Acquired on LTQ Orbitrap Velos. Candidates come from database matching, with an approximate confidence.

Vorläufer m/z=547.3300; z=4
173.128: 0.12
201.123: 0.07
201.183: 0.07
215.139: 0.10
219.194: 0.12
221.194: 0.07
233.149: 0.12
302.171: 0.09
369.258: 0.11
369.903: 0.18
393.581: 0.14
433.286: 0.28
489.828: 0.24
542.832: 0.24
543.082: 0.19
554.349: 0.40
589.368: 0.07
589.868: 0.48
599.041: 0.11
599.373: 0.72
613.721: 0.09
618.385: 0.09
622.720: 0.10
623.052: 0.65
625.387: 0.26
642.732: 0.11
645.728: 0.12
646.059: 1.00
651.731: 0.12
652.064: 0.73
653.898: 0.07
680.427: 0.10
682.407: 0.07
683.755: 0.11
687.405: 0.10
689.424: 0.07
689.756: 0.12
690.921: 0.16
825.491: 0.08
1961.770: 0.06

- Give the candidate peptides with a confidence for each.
  (itraq8)-K(itraq8)QIEAAGGK(itraq8)ASLT, probability 0.99

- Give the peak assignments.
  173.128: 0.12 [int(SL-CO)]
201.123: 0.07 [int(SL)]
201.183: 0.07 [n/a]
215.139: 0.10 [y2-H2O]
219.194: 0.12 [n/a]
221.194: 0.07 [n/a]
233.149: 0.12 [y2]
302.171: 0.09 [y3-H2O]
369.258: 0.11 [b1²⁺]
369.903: 0.18 [n/a]
393.581: 0.14 [n/a]
433.286: 0.28 [b2²⁺]
489.828: 0.24 [b3²⁺]
542.832: 0.24 [parent-H2O⁴⁺]
543.082: 0.19 [parent-NH3⁴⁺]
554.349: 0.40 [b4²⁺]
589.368: 0.07 [n/a]
589.868: 0.48 [b5²⁺]
599.041: 0.11 [n/a]
599.373: 0.72 [b9³⁺]
613.721: 0.09 [n/a]
618.385: 0.09 [int(AGGK(itraq8))]
622.720: 0.10 [n/a]
623.052: 0.65 [b10³⁺]
625.387: 0.26 [b6²⁺]
642.732: 0.11 [n/a]
645.728: 0.12 [n/a]
646.059: 1.00 [n/a]
651.731: 0.12 [n/a]
652.064: 0.73 [b11³⁺]
653.898: 0.07 [b7²⁺]
680.427: 0.10 [n/a]
682.407: 0.07 [b8²⁺]
683.755: 0.11 [n/a]
687.405: 0.10 [n/a]
689.424: 0.07 [n/a]
689.756: 0.12 [b12³⁺]
690.921: 0.16 [n/a]
825.491: 0.08 [n/a]
1961.770: 0.06 [n/a]

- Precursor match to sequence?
  m/z calculated: 547.3372. Resulting error: -13.2 ppm.

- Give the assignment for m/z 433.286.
  What appears at m/z 433.286 is b2²⁺, namely the first 2 residues (KQ), charge 2+.

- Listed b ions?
  b1, b2, b3, b4, b5, b6, b7, b8, b9, b10, b11 and b12.